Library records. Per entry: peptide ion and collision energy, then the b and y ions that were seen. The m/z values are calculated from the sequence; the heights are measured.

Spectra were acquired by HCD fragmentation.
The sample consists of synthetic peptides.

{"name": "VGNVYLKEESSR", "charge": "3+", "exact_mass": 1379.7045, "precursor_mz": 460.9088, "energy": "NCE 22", "data": {"136.07": [1, "Imm-Y"],"157.10": [8, "b2"],"175.12": [1, "y1"],"239.62": [1, "y4^2"],"262.15": [1, "y2"],"271.14": [6, "b3"],"304.14": [1, "y5^2"],"349.18": [2, "y3"],"368.19": [4, "y6^2"],"370.21": [3, "b4"],"387.73": [1, "b7^2"],"424.73": [4, "y7^2"],"452.25": [1, "b8^2"],"478.23": [2, "y4"],"506.26": [28, "y8^2"],"516.77": [1, "b9^2"],"533.27": [1, "b5"],"555.79": [13, "y9^2"],"603.80": [1, "b11^2"],"607.27": [5, "y5"],"612.81": [34, "y10^2"],"641.33": [100, "y11^2"],"646.36": [1, "b6"],"735.36": [2, "y6"],"774.45": [1, "b7"],"848.45": [1, "y7"],"1011.51": [1, "y8"]}}

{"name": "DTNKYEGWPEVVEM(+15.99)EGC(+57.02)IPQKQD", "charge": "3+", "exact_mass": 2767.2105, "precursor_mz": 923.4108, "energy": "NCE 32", "data": {"134.04": [2, "y1"],"217.08": [3, "b2"],"262.10": [11, "y2"],"308.16": [2, "y5^2"],"390.20": [41, "y3"],"459.22": [4, "b4"],"518.26": [4, "y4"],"546.24": [2, "b9^2"],"610.76": [2, "b10^2"],"611.27": [2, "y10^2"],"615.31": [100, "y5"],"622.28": [6, "b5"],"660.30": [3, "b11^2"],"728.39": [4, "y6"],"751.33": [9, "b6"],"808.35": [5, "b7"],"945.45": [5, "y8"],"994.43": [27, "b8"],"1074.49": [4, "y9"],"1220.52": [6, "b10"],"1221.52": [6, "y10"],"1319.59": [3, "b11"]}}

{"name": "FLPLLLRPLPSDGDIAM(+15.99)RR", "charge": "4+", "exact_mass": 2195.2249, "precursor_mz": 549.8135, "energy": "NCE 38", "data": {"166.11": [3, "y2^2"],"175.12": [29, "y1"],"261.16": [20, "b2"],"331.69": [57, "y5^2"],"417.72": [49, "y7^2"],"475.23": [4, "y8^2"],"518.75": [4, "y9^2"],"538.29": [6, "y14^3"],"567.27": [12, "y10^2"],"575.99": [46, "y15^3"],"613.68": [41, "y16^3"],"646.03": [100, "y17^3"],"662.38": [4, "y5"],"672.34": [18, "y12^2"],"834.43": [2, "y7"]}}

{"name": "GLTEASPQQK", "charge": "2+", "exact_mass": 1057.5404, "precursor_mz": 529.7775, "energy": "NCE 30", "data": {"147.11": [8, "y1"],"171.11": [28, "b2"],"272.16": [16, "b3"],"275.17": [10, "y2"],"294.16": [2, "y5^2"],"401.20": [2, "b4"],"403.23": [3, "y3"],"444.72": [9, "y8^2"],"472.24": [2, "b5"],"500.28": [58, "y4"],"559.27": [3, "b6"],"587.31": [59, "y5"],"658.35": [100, "y6"],"787.39": [43, "y7"],"888.44": [44, "y8"],"912.44": [1, "b9"]}}

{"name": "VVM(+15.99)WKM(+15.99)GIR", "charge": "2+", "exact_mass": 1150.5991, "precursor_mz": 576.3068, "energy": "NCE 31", "data": {"175.12": [32, "y1"],"199.14": [45, "b2"],"288.20": [5, "y2"],"345.22": [16, "y3"],"346.18": [41, "b3"],"403.72": [11, "y6^2"],"477.24": [100, "y7^2"],"492.26": [23, "y4"],"526.77": [56, "y8^2"],"620.35": [30, "y5"],"806.43": [52, "y6"],"953.47": [31, "y7"]}}

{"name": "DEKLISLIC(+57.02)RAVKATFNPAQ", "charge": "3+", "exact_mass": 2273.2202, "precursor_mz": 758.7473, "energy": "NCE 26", "data": {"147.08": [100, "y1"],"218.11": [5, "y2"],"245.08": [7, "b2"],"315.17": [58, "y3"],"373.17": [10, "b3"],"429.21": [10, "y4"],"486.26": [26, "b4"],"599.34": [12, "b5"],"686.37": [41, "b6"],"699.89": [13, "b12^2"],"738.39": [6, "y13^2"],"838.45": [36, "y15^2"],"894.99": [40, "y16^2"],"923.52": [17, "b16^2"],"951.54": [49, "y17^2"],"980.54": [76, "b17^2"],"1015.58": [12, "y18^2"],"1064.58": [56, "b19^2"]}}

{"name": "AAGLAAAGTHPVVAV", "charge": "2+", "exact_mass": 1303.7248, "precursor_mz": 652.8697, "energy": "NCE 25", "data": {"118.09": [9, "y1"],"143.08": [16, "b2"],"189.12": [50, "y2"],"200.10": [55, "b3"],"288.19": [15, "y3"],"313.19": [94, "b4"],"384.22": [80, "b5"],"387.26": [1, "y4"],"455.26": [58, "b6"],"461.26": [1, "y10^2"],"484.31": [23, "y5"],"496.78": [2, "y11^2"],"509.28": [17, "b12^2"],"526.30": [37, "b7"],"553.32": [3, "y12^2"],"558.81": [57, "b13^2"],"581.83": [4, "y13^2"],"583.32": [5, "b8"],"594.33": [30, "b14^2"],"617.35": [1, "y14^2"],"621.37": [9, "y6"],"684.37": [4, "b9"],"722.42": [9, "y7"],"779.44": [63, "y8"],"821.43": [12, "b10"],"850.48": [66, "y9"],"918.48": [1, "b11"],"921.52": [89, "y10"],"992.55": [100, "y11"],"1017.55": [19, "b12"],"1105.64": [3, "y12"],"1116.62": [25, "b13"],"1162.66": [10, "y13"],"1187.65": [6, "b14"]}}